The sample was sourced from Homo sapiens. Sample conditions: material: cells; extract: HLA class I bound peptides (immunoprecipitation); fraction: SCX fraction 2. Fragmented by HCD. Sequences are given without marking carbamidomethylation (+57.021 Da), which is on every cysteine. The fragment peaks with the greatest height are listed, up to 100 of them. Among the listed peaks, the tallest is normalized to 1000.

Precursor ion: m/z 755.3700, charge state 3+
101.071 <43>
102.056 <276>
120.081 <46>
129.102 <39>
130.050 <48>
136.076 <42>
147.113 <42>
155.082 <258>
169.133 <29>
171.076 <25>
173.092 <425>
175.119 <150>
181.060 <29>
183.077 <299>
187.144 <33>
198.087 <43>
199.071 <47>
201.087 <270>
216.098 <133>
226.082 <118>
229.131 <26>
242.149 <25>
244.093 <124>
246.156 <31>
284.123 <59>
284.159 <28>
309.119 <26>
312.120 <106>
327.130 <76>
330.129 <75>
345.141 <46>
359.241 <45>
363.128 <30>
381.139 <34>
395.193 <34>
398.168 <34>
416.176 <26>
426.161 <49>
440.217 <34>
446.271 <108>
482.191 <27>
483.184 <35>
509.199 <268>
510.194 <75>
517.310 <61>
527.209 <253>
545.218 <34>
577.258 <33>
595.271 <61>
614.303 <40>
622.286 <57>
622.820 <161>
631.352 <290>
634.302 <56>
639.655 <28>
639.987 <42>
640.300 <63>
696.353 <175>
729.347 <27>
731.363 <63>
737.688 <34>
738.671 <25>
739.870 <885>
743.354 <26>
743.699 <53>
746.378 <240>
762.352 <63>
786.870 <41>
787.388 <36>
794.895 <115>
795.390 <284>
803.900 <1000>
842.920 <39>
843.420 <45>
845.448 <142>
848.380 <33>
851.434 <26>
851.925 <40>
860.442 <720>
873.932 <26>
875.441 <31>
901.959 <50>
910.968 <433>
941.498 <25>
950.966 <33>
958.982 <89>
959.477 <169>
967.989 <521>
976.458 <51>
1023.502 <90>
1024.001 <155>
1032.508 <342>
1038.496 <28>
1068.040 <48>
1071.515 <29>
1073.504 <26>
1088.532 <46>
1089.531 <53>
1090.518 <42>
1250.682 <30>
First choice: EAENTLQSFRQDVDNASLAR [99%]
PTMs: none | Calculated monoisotopic mass: 2263.0829 Da | Precursor mass error: +2.3 ppm | Share of listed intensity explained: 80% | Order not shown by the fragments: E1-A2, Q11-D12
Peaks accounted for:
- y1, 175.119
- y2, 246.156
- y3, 359.241
- y4, 446.271
- y5, 517.310
- y6, 631.352
- y7, 746.378
- y8, 845.448
- y10, 1088.532
- y11^2, 622.820
- y12^2, 696.353
- y13^2, 739.870
- y14^2, 803.900
- y15^2, 860.442
- y16^2, 910.968
- y17^2, 967.989
- y18^2, 1032.508
- b2, 201.087
- b3, 330.129
- b5, 545.218
- y2-NH3, 229.131
- y7-NH3, 729.347
- y10-NH3, 1071.515
- y11-NH3^2, 614.303
- y13-NH3^2, 731.363
- y14-H2O^2, 794.895
- y14-NH3^2, 795.390
- y15-H2O^2, 851.434
- y15-NH3^2, 851.925
- y16-H2O^2, 901.959
- y17-H2O^2, 958.982
- y17-NH3^2, 959.477
- y18-H2O^2, 1023.502
- y18-NH3^2, 1024.001
- b2-H2O, 183.077
- b3-H2O, 312.120
- b4-H2O, 426.161
- b5-H2O, 527.209
- b6-H2O, 640.300
- a1, 102.056
- a2, 173.092
- int NT-H2O, 198.087
- int NT, 216.098
- int EN-H2O, 226.082
- int LQ, 242.149
- int EN, 244.093
- int ENT-H2O, 327.130
- int ENT, 345.141
- int AENT, 416.176
- Imm-Q, 101.071
- Imm-F, 120.081
- y10 13C, 1089.531